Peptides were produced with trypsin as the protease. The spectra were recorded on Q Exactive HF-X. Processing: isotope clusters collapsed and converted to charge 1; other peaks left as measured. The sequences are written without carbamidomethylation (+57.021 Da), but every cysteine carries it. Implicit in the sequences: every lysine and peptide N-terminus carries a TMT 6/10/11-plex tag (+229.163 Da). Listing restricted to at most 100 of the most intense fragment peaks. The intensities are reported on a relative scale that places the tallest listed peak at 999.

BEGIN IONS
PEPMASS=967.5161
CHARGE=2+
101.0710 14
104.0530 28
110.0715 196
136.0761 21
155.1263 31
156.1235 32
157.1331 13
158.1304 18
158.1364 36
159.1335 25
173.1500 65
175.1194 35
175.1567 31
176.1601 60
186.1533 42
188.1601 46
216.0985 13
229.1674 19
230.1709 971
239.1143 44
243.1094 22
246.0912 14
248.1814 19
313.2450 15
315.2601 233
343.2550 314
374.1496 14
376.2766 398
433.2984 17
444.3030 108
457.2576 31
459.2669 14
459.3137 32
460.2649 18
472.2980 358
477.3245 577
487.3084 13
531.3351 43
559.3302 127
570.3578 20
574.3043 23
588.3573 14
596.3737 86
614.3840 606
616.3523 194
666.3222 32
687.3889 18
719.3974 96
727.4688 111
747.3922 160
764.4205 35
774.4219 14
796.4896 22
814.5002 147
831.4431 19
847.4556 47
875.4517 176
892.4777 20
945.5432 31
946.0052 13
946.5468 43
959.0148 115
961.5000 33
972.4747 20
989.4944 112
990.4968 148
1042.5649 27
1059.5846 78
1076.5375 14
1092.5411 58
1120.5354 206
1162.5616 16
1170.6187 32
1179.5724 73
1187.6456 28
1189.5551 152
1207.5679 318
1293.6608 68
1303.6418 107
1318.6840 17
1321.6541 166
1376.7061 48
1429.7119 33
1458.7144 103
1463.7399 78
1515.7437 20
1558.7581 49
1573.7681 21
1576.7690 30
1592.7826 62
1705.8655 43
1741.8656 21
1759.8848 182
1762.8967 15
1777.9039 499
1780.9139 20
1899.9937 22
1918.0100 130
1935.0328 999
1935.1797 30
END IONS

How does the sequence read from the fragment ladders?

The precursor at m/z 967.5161 with charge 2+ has a neutral mass of 1933.018 Da.

Start at 19.018 (water plus a proton) and follow the y series from the C-terminus:
y1 376.2766: +357.2588 = K(+229.16)
y2 477.3245: +101.0479 = T
y3 614.3840: +137.0595 = H
y4 727.4688: +113.0848 = L/I
y5 814.5002: +87.0314 = S
y6 945.5432: +131.0430 = M
y7 1059.5846: +114.0414 = N
y8 1187.6456: +128.0610 = Q
y9 1318.6840: +131.0384 = M
Step from the final y ion to the whole peptide (MH+): 615.34 = a gap (residues unknown)

Start at 1.007 (a proton) and follow the b series from the N-terminus:
b1 343.2550: +342.2477 = L/I with the terminal +229.16
b2 472.2980: +129.0430 = E
b3 559.3302: +87.0322 = S
b4 616.3523: +57.0221 = G
b5 747.3922: +131.0399 = M
b6 875.4517: +128.0595 = Q
b7 989.4944: +114.0427 = N
b8 1120.5354: +131.0410 = M
b9 1207.5679: +87.0325 = S
b ion 1558.7581: +351.1902 = a gap (residues unknown)
From the last b ion to the whole peptide (MH+, less water): 357.26 = K(+229.16)

Calculated mass 1933.017 Da; matched peptide LESGMQNMSIHTK. The ladders do not distinguish L from I.

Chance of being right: 99%
Peak identities:
imm(Q)	101.0710
imm(M)	104.0530
imm(H)	110.0715
tag ion	230.1709
int HT	239.1143
int QN	243.1094
int NM	246.0912
a1	315.2601
b1	343.2550
int MQN	374.1496
y1	376.2766
a2	444.3030
y2-H2O	459.3137
b2	472.2980
y2	477.3245
a3	531.3351
b3	559.3302
a4	588.3573
y3-H2O	596.3737
y3	614.3840
b4	616.3523
a5	719.3974
y4	727.4688
b5	747.3922
y5-H2O	796.4896
y5	814.5002
a6	847.4556
b6	875.4517
y6	945.5432
a7	961.5000
b7-NH3	972.4747
b7	989.4944
y7-NH3	1042.5649
y7	1059.5846
a8	1092.5411
b8	1120.5354
y8-NH3	1170.6187
a9	1179.5724
y8	1187.6456
b9-H2O	1189.5551
b9	1207.5679
y9	1318.6840
b12	1558.7581
y12-H2O	1573.7681